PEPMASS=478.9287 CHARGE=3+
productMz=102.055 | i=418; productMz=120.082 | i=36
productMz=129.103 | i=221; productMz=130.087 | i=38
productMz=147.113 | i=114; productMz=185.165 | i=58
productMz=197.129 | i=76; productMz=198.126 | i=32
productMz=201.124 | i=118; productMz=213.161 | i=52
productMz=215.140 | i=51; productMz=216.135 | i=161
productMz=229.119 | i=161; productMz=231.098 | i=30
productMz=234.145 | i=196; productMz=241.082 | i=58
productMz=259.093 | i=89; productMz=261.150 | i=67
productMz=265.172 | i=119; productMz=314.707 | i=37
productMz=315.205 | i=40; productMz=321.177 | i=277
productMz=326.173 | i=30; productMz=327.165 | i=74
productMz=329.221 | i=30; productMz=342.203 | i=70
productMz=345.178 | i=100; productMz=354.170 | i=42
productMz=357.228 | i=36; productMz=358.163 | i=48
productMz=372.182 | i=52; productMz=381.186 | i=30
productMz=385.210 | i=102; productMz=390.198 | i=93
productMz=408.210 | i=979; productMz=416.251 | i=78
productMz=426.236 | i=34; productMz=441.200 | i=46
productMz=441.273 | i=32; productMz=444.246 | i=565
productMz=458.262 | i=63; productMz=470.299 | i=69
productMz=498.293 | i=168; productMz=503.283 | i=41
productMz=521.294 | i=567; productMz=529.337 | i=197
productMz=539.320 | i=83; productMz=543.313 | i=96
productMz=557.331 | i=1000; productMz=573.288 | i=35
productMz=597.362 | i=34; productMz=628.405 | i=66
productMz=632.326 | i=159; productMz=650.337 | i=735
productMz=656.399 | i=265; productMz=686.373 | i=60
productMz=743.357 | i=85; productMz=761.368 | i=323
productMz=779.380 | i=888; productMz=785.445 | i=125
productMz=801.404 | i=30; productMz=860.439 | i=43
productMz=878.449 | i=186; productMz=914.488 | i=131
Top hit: SKEVIVEEISSSK (confidence 0.99)
Mods: none
Backbone bonds with an ion: 11 of 12
Source protein: CBS domain-containing protein (MMP1251, Q6LXU6)
Residues: 68-80
Residues whose order the peaks leave open: S1-K2
Interpreted peaks:
- y1, 147.113
- y2, 234.145
- y3, 321.177
- y4, 408.210
- y5, 521.294
- y5++, 261.150
- y6, 650.337
- y7, 779.380
- y7++, 390.198
- y8, 878.449
- b2, 216.135
- b3, 345.178
- b4, 444.246
- b5, 557.331
- b6, 656.399
- b7, 785.445
- b8, 914.488
- y1-H2O, 129.103
- y1-NH3, 130.087
- y5-H2O, 503.283
- y6-H2O, 632.326
- y7-H2O, 761.368
- y7-H2O++, 381.186
- y8-H2O, 860.439
- b2-H2O, 198.126
- b3-H2O, 327.165
- b4-H2O, 426.236
- b5-H2O, 539.320
- a4, 416.251
- a5, 529.337
- a6, 628.405
- internal-VI-CO, 185.165
- internal-IS, 201.124
- internal-VI, 213.161
- internal-EV, 229.119
- internal-EE-CO, 231.098
- internal-EE-H2O, 241.082
- internal-EE, 259.093
- internal-EVI, 342.203
- internal-VEE, 358.163
- internal-EVIV, 441.273
- internal-KEVI, 470.299
- imm(E), 102.055

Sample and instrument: Species in the dataset: Nitratidesulfovibrio vulgaris str. Hildenborough and Methanococcus maripaludis S2. The sample: treatment: monoculture; material: whole cells; medium: CCMA medium, anaerobic, 37 °C; time: stationary phase. Digest: trypsin. How were the spectra acquired? On Orbitrap Exploris 480, using HCD.